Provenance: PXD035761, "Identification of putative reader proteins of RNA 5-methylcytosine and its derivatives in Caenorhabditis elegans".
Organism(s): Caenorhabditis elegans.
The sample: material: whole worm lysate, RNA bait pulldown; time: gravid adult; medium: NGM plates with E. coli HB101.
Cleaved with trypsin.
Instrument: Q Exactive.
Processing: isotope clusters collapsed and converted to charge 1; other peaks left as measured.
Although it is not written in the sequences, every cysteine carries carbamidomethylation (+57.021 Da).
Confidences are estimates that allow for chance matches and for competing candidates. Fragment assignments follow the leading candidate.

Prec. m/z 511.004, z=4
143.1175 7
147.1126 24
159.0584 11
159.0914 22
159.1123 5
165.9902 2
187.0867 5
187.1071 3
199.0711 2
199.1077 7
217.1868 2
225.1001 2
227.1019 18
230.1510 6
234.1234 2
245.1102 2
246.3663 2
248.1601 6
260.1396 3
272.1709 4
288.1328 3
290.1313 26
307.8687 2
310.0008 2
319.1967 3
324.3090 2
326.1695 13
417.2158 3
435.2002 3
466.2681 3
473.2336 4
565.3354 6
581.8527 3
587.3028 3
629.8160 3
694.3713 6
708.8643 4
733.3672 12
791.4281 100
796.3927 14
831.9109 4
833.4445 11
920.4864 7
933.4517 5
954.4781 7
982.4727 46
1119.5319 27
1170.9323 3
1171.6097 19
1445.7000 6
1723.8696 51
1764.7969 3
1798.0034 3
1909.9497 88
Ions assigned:
y1	147.1126
y2	248.1601
y3	319.1967
y4	466.2681
y5	565.3354
y6	694.3713
y7	791.4281
y15	1723.8696
y16	1909.9497
y2-H2O	230.1510
a2	290.1313
PE-CO internal	199.1077
PE internal	227.1019
PEV internal	326.1695
immonium W	159.0914
Suggested sequence: MWDRPNEALHPEVFATK
Assignment confidence: 99%
Alternatives: nothing close
Matched intensity: 60%
Cleavages seen: 9 of 16
Protein: Cytosolic carboxypeptidase 1 (ccpp-1, O76373)